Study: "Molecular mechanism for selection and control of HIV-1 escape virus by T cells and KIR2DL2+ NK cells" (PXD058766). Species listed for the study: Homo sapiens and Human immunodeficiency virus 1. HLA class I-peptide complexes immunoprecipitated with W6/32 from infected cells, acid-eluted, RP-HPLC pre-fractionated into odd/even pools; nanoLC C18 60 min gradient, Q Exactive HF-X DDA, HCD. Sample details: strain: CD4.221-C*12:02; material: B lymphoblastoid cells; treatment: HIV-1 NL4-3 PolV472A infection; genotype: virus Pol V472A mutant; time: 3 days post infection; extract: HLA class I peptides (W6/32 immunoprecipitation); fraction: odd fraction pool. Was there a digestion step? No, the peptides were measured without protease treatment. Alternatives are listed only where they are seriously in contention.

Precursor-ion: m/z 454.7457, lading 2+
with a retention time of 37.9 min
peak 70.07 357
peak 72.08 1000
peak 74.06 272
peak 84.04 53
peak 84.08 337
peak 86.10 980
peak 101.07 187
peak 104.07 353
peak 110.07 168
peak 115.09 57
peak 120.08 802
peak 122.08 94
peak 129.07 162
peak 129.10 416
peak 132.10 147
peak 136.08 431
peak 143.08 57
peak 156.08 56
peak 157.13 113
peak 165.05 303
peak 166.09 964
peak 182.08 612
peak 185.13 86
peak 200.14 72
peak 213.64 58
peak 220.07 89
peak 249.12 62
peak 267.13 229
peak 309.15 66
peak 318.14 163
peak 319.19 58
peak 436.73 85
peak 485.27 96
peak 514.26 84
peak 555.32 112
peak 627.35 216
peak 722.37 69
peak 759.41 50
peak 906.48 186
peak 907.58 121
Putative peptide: GAAKNLSTF
Assignment confidence: medium
Runners-up: GAKGQISTF (very low)
Neutral mass: 907.477 Da
Annotation for the leading candidate: imm(T) at 74.06 | imm(K-NH3) at 84.08 | imm(L/I) at 86.10 | a2 at 101.07 | imm(F) at 120.08 | b2 at 129.07 | y1 at 166.09 | y2-H2O at 249.12 | y2 at 267.13 | b6 at 555.32